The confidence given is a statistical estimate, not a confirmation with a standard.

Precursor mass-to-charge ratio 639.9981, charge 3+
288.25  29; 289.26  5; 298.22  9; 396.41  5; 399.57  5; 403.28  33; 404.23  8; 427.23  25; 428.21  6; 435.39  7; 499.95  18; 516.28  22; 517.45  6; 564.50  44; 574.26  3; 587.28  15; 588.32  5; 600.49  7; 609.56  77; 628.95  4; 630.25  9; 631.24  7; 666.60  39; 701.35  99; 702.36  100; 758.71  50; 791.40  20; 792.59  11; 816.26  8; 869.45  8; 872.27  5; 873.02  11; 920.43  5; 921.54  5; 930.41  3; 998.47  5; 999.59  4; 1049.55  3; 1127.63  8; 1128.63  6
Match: (tmt)-AEEAAPAEEFGALDIR
Assignment confidence: 0.99
Other candidates: none close
Chemical formula: C81[13C]4H133N20[15N]O29 | Monoisotopic mass: 1916.9683 Da | Error: +2.2 ppm | Bond coverage: 10 of 15 | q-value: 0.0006 | Source protein: Aminoacyl tRNA synthase complex-interacting multifunctional protein 1 (PAPYR_3929, A0ABQ8UN33) | Protein positions: 296-311 | Protein's organism: Paratrimastix pyriformis | Observed mass: 1916.972 Da
Marked peaks: {"b5": 701.35, "y11^2": 609.56, "b13^2": 758.71, "b9^2": 564.50, "b11^2": 666.60, "y3": 403.28, "y2": 288.25, "y4": 516.28, "y7": 791.40, "b8^2": 499.95, "y5": 587.28, "y7 iso1": 792.59, "b4": 630.25, "y3 iso1": 404.23, "b14^2": 816.26, "b7": 869.45, "b9": 1127.63, "y11-18^2": 600.49, "b9 iso1": 1128.63, "y4 iso1": 517.45, "y5 iso1": 588.32, "y8": 920.43, "y7^2": 396.41, "b8": 998.47, "b15^2": 872.27, "b10-18^2": 628.95, "b8 iso1": 999.59, "y9": 1049.55}

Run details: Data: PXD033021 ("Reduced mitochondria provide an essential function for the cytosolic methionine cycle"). This sample is of Paratrimastix pyriformis origin. Conditions of this sample: material: cells; tmt channels: differential centrifugation subcellular fractions (LOPIT). Proteins were proteolysed with trypsin. The mass spectrometer used was Orbitrap Fusion, with CID as the fragmentation method. Expect fragment mass errors of up to 0.5 m/z.